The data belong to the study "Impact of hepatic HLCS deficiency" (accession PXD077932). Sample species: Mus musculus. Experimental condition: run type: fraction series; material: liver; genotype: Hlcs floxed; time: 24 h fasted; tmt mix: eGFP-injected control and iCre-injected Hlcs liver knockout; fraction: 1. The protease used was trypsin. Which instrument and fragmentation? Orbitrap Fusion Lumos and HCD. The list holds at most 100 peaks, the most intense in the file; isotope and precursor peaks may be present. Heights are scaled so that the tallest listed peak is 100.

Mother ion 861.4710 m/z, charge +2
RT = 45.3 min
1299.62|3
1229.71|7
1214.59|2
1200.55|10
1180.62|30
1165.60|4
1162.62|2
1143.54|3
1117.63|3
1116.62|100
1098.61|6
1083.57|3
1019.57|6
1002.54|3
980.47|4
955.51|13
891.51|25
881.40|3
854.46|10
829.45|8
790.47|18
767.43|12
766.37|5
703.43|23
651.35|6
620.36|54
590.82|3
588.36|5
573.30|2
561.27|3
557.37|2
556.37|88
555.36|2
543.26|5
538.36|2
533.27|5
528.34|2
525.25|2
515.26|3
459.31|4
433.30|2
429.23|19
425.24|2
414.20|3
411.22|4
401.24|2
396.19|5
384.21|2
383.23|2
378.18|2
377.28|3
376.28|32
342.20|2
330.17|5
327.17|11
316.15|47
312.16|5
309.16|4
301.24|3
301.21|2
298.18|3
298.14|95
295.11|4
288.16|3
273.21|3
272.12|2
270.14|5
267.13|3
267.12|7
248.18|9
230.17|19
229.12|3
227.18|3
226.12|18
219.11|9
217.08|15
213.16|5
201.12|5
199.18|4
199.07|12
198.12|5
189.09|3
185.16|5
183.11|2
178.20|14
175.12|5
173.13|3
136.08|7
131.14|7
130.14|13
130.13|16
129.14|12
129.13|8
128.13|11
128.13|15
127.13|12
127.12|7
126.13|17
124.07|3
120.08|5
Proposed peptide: DTVLLPQTSFPM[Oxidation]K[TMT6plex]
Probability correct: 0.99
PTMs: oxidation on M12 and a TMT 6/10/11-plex tag on K13
Molecular formula: C75[13C]4H129N16[15N]O23S
Theoretical neutral mass: 1720.9272 Da
Error: +0.1 ppm
Backbone bonds with an ion: 10 of 12
Protein's organism: Mus musculus
Order not shown by the fragments: D1-T2, P11-M12
Peak labels: 376.28 y1, 620.36 y3, 854.46 y5, 1083.57 y7, 1180.62 y8, 590.82 y8++, 217.08 b2, 316.15 b3, 429.23 b4, 767.43 b7, 955.51 b9, 459.31 y2-CH4SO, 556.37 y3-CH4SO, 703.43 y4-CH4SO, 790.47 y5-CH4SO, 891.51 y6-CH4SO, 1019.57 y7-CH4SO, 1116.62 y8-CH4SO, 1162.62 y8-H2O, 1229.71 y9-CH4SO, 199.07 b2-H2O, 298.14 b3-H2O, 411.22 b4-H2O, 189.09 a2, 288.16 a3, 401.24 a4, 309.16 int. PQT-H2O, 327.17 int. PQT, 414.20 int. PQTS, 561.27 int. PQTSF, 120.08 imm F, 230.17 intact tag, 126.13 tag reporter, 127.12 tag reporter, 127.13 tag reporter, 128.13 tag reporter, 128.13 tag reporter, 129.13 tag reporter, 129.14 tag reporter, 130.13 tag reporter, 130.14 tag reporter, 131.14 tag reporter, 377.28 y1 isotope, 557.37 y3-CH4SO isotope, 1117.63 y8-CH4SO isotope